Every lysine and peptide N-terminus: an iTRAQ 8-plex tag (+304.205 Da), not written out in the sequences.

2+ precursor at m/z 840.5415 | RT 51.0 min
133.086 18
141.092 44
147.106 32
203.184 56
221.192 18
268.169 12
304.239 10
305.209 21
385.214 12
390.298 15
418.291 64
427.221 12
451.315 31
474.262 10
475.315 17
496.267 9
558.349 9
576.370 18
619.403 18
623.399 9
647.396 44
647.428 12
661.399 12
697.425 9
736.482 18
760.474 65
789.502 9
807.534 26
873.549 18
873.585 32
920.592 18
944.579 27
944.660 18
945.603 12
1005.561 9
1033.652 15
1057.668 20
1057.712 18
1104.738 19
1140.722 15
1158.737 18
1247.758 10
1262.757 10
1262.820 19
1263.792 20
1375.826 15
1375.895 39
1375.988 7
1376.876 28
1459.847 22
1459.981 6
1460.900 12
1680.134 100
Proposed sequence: IGTALIALTAK
Match confidence: 99%
Mods: only the fixed ones
Monoisotopic mass: 1679.0807 Da
Mass error: -7.3 ppm
Share of listed intensity explained: 47%
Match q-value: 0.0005
Precursor neutral mass: 1679.068 Da
Residues the ladder does not order: none
Peak identities:
mz,ion
451.315,y1
623.399,y3
736.482,y4
807.534,y5
920.592,y6
1033.652,y7
1104.738,y8
1262.820,y10
418.291,b1
475.315,b2
576.370,b3
647.396,b4
760.474,b5
873.585,b6
944.579,b7
1057.712,b8
1158.737,b9
789.502,y5-18
558.349,b3-18
1140.722,b9-18
390.298,a1
619.403,a4
305.209,whole tag

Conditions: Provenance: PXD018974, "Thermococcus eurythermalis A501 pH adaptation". organism=Thermococcus eurythermalis. The proteome of the piezophilic hyperthermophilic archaeon Thermococcus eurythermalis A501 was profiled to study cross-stress adaptation. This dataset covers pH adaptation: cells grown at low pH (pH 4) or high pH (pH 9), compared with optimal conditions (85°C, pH 7, 2.3% NaCl), with four replicate cultures per condition quantified by 8-plex iTRAQ. Conditions of this sample: strain: A501; material: cells; medium: Thermococcales rich medium; time: mid-exponential phase; mixed conditions: pH 4, pH 7 (control), pH 9; genome: CP008887-CP008888. Enzyme used for proteolysis: trypsin. For these measurements the instrument was TripleTOF 5600.